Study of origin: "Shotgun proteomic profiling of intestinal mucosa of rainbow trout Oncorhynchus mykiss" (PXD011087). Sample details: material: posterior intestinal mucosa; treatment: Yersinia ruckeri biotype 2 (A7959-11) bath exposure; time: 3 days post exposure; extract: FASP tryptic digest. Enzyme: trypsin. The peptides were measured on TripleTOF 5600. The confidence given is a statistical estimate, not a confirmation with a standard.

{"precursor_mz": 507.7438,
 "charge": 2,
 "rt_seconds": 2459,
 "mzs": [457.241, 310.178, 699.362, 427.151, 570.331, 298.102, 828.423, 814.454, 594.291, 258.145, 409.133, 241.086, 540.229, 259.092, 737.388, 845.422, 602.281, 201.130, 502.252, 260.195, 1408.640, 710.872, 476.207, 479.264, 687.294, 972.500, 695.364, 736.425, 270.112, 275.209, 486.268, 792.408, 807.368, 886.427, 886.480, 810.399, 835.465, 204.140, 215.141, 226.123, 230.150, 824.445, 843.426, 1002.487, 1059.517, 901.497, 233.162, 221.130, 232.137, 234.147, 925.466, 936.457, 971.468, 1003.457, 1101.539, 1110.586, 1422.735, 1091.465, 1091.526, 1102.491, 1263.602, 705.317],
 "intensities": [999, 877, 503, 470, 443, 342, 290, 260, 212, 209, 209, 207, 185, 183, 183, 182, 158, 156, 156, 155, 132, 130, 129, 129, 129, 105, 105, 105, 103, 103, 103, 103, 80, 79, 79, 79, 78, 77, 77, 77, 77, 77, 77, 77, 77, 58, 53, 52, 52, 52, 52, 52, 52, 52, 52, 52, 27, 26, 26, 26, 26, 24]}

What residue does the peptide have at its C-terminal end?
Residue: lysine (K).

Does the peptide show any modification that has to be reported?
Modifications to report: none.

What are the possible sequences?
EGEEIFYK
Match probability: 99%

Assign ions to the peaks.
internal EE at 259.092, b3-H2O at 298.102, y2 at 310.178, b4-H2O at 427.151, y3 at 457.241, b5-H2O at 540.229, y4 at 570.331, b6-H2O at 687.294, y5 at 699.362, b6 at 705.317, y6-H2O at 810.399, y6 at 828.423

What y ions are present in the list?
y2, y3, y4, y5 and y6.